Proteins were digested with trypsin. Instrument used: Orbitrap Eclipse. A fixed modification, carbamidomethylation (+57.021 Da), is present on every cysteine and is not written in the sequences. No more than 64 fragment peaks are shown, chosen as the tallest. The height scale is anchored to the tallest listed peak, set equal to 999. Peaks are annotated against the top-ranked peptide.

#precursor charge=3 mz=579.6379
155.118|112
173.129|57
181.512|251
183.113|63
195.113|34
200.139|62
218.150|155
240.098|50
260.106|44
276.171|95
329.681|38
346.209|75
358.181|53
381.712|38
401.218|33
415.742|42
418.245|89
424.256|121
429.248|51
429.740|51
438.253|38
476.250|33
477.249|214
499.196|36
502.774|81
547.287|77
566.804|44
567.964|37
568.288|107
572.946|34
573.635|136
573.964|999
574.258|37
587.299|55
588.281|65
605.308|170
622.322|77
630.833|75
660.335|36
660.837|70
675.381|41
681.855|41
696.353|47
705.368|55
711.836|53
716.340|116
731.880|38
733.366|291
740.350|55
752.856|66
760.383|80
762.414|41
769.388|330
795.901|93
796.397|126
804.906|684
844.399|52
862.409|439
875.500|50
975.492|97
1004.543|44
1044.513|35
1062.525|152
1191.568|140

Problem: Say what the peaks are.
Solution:
  218.150 y2 +AK
  346.209 y3 +Q
  477.249 y4 +M
  605.308 y5 +Q
  733.366 y6 +Q
  862.409 y7 +E
  975.492 y8 +I
  1062.525 y9 +S
  1191.568 y10 +E
  660.335 y11²⁺ +K
  769.388 y13²⁺ +AF
  804.906 y14²⁺ +A
  200.139 b2 +KA
  418.245 b4 +AF
  675.381 b6 +KE
  762.414 b7 +S
  381.712 b7²⁺
  875.500 b8 +I
  438.253 b8²⁺
  1004.543 b9 +E
  502.774 b9²⁺
  566.804 b10²⁺ +Q
  630.833 b11²⁺ +Q
  696.353 b12²⁺ +M
  760.383 b13²⁺ +Q
  795.901 b14²⁺ +A
  588.281 y5-NH3
  716.340 y6-NH3
  844.399 y7-H2O
  1044.513 y9-H2O
  796.397 y14-NH3²⁺
  183.113 b2-NH3
  401.218 b4-NH3
  329.681 b6-NH3²⁺
  429.248 b8-H2O²⁺
  429.740 b8-NH3²⁺
  622.322 b11-NH3²⁺
  573.635 prec-H2O³⁺
  573.964 prec-NH3³⁺
  260.106 int. QM
  276.171 int. FK
  476.250 int. AFKE

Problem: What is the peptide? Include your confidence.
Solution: KAAFKESIEQQMQAK (99%)

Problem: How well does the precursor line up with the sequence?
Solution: The calculated m/z is 579.6382, so the error is -0.5 ppm.

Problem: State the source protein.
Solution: Trichohyalin-plectin-homology domain-containing protein (CHLRE_02g073500v5, A0A2K3DZY8), residues 437 to 451.

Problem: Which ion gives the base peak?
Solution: The peak at m/z 573.964 comes from prec-NH3³⁺, that is, the whole peptide after loss of ammonia.